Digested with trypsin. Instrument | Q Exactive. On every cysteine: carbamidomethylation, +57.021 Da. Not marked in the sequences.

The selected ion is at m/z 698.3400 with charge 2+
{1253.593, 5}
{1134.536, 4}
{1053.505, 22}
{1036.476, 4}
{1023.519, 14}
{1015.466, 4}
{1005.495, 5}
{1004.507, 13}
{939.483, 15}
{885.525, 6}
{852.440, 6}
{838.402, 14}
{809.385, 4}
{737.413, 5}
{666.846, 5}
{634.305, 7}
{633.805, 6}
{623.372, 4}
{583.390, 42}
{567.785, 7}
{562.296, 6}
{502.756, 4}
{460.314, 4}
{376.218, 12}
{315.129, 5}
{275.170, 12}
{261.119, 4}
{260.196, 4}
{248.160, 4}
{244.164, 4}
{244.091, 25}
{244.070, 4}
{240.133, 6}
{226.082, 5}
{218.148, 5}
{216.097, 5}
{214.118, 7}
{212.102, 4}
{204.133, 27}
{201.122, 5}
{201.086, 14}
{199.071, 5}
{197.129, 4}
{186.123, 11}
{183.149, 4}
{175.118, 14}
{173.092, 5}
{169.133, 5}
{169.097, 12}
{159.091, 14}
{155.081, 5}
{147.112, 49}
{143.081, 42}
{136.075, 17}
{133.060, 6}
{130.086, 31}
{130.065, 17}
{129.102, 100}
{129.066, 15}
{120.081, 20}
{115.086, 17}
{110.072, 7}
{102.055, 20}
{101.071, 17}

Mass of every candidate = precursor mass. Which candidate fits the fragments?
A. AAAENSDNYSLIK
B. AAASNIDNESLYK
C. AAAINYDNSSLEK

The peptide is AAAENSDNYSLIK (A). The counts of b and y ions that match are 11 for A, 4 for B and 4 for C.

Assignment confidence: 99%
Peak labels:
y1	147.112
y2	260.196
y4	460.314
y5	623.372
y6	737.413
y7	852.440
y8	939.483
y9	1053.505
y11	1253.593
b2	143.081
b3	214.118
y1-18	129.102
y1-17	130.086
y9-17	1036.476
a2	115.086
a3	186.123
int. AEN	315.129
immonium E	102.055
immonium Y	136.075
Further peaks fit a co-eluting peptide: GADQGKFEWTAGK/2 at m/z 697.84, with b2 129.066, y2 204.133, b3 244.091, y3 275.170, y4 376.218, y5 562.296, y7 838.402, y9 1023.519